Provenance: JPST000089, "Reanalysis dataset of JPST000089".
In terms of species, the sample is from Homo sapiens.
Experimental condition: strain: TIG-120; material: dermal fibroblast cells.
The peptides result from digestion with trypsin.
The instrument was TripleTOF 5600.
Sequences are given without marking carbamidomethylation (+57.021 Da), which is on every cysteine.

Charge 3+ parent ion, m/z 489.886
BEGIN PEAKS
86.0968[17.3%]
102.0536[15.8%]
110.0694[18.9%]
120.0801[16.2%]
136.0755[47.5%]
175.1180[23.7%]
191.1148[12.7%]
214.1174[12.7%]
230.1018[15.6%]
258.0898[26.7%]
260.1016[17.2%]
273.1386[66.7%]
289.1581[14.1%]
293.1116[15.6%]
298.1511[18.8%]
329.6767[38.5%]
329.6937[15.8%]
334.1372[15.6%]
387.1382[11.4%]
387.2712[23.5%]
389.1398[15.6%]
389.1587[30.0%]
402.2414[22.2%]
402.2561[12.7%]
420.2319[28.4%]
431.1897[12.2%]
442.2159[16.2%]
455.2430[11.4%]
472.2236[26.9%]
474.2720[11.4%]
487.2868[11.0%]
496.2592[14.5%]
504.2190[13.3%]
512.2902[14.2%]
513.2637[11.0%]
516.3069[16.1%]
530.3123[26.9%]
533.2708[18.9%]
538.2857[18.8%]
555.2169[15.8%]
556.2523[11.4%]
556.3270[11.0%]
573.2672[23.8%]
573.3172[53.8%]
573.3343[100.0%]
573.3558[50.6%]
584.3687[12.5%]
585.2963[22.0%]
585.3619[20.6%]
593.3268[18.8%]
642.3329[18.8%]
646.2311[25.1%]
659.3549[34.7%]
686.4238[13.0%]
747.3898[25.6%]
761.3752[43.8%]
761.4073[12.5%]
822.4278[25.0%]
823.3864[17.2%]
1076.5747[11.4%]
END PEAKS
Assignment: VCEPCYEQLNR
Certainty: confident
Modifications: only the fixed ones
Monoisotopic mass: 1466.6282 Da
Matched intensity: 22%
Bond coverage: 8 of 10
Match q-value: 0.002
Protein's organism: Homo sapiens
Measured neutral mass: 1466.636 Da
Stretches of unproven order: V1-C2, P4-C5
Labelled peaks: 175.1180 [y1] | 289.1581 [y2] | 402.2414 [y3] | 530.3123 [y4] | 659.3549 [y5] | 260.1016 [b2] | 389.1398 [b3] | 646.2311 [b5] | 512.2902 [y4-18] | 642.3329 [y5-17] | 86.0968 [imm(L/I)] | 102.0536 [imm(E)] | 136.0755 [imm(Y)]